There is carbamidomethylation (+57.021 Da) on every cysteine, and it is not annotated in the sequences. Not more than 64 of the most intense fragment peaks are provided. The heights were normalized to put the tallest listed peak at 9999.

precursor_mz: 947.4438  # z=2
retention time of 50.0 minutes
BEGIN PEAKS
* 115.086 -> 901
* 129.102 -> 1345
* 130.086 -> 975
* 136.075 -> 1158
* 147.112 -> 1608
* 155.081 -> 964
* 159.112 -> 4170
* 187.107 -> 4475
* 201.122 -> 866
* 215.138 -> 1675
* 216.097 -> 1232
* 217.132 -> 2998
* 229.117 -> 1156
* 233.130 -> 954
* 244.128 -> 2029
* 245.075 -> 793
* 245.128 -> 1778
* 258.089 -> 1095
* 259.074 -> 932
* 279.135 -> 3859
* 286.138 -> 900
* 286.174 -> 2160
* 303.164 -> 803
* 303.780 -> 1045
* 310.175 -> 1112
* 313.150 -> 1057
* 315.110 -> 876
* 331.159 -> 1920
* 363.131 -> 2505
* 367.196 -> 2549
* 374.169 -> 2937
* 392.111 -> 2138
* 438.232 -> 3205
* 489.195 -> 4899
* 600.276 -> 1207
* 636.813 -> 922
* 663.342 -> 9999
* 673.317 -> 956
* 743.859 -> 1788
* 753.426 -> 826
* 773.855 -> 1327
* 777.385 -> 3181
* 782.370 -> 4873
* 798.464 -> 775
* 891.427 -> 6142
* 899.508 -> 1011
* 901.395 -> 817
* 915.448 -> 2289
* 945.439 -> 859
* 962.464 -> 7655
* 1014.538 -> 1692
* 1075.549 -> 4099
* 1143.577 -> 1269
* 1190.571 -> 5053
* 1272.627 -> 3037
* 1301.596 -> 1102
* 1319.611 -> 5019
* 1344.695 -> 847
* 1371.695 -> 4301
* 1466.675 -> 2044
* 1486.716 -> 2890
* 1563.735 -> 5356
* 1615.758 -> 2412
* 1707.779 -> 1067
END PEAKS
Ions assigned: 147.112 = y1 +K | 310.175 = y2 +Y | 367.196 = y3 +G | 438.232 = y4 +A | 663.342 = y6 +PQ | 777.385 = y7 +N | 891.427 = y8 +N | 962.464 = y9 +A | 1075.549 = y10 +L | 1190.571 = y11 +D | 1319.611 = y12 +E | 1466.675 = y13 +F | 1563.735 = y14 +P | 782.370 = y14²⁺ | 1707.779 = y16 +GS | 187.107 = b2 +SV | 244.128 = b3 +G | 331.159 = b4 +S | 129.102 = y1-H2O | 130.086 = y1-NH3 | 945.439 = y9-NH3 | 1301.596 = y12-H2O | 773.855 = y14-NH3²⁺ | 313.150 = b4-H2O | 159.112 = a2 | 303.164 = a4 | 201.122 = internal-DL-CO | 217.132 = internal-PF-CO | 229.117 = internal-DL | 245.075 = internal-ED | 245.128 = internal-PF | 374.169 = internal-PFE | 489.195 = internal-PFED | 673.317 = internal-PFEDLA | 136.075 = Imm-Y
Proposed sequence: SVGSPFEDLANNPQAGYK
Estimated confidence: 99%
Could also be: none found
Chemical formula: C83H124N22O29; Calculated mass: 1892.8905 Da; Cleavages seen: 15 of 17; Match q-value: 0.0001

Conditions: Sampled organism(s): Actinia fragacea. Sample details: extract: SDT buffer protein extract, trypsin digest. The enzyme used for digestion was trypsin. Setup: Q Exactive HF, HCD.